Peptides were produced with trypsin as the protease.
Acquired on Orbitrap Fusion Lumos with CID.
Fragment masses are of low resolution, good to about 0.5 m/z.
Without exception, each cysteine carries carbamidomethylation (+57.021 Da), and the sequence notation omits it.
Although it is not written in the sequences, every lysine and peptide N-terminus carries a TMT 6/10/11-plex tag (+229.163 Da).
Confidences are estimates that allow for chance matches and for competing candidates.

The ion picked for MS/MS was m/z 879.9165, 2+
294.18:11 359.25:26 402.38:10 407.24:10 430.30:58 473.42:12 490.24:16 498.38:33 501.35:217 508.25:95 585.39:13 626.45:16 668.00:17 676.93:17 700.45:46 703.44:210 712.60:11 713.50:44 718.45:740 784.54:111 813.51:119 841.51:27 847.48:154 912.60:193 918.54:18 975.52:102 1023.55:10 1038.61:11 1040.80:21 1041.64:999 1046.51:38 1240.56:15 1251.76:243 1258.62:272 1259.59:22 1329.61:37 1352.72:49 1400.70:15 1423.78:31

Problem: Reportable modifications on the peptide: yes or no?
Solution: No, nothing to report.

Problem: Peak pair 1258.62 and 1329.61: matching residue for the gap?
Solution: Taking the difference yields 70.99, in agreement with alanine (A), residue mass 71.04.

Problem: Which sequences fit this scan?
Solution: EAAPDAGAEPITADSD
Reliability: firm
Next best: n/a

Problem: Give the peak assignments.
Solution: 359.25 is b1, 402.38 is a2, 407.24 is y4, 430.30 is b2, 473.42 is a3, 501.35 is b3, 508.25 is y5, 700.45 is y7-H2O, 713.50 is b5, 718.45 is y7, 784.54 is b6, 813.51 is a7, 841.51 is b7, 847.48 is y8, 912.60 is b8, 975.52 is y10, 1023.55 is b9-H2O, 1041.64 is b9, 1046.51 is y11, 1251.76 is b11, 1258.62 is y13, 1259.59 is y13+i, 1329.61 is y14, 1352.72 is b12, 1423.78 is b13

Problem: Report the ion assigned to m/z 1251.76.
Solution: The peak at m/z 1251.76 is b11: the first 11 residues (EAAPDAGAEPI), charge 1+.

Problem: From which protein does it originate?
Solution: Cell cycle and apoptosis regulator protein 2 (CCAR2, Q8N163), residues 288 to 303.

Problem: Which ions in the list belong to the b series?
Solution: b1, b2, b3, b5, b6, b7, b8, b9, b11, b12 and b13.

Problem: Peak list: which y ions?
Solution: y4, y5, y7, y8, y10, y11, y13 and y14.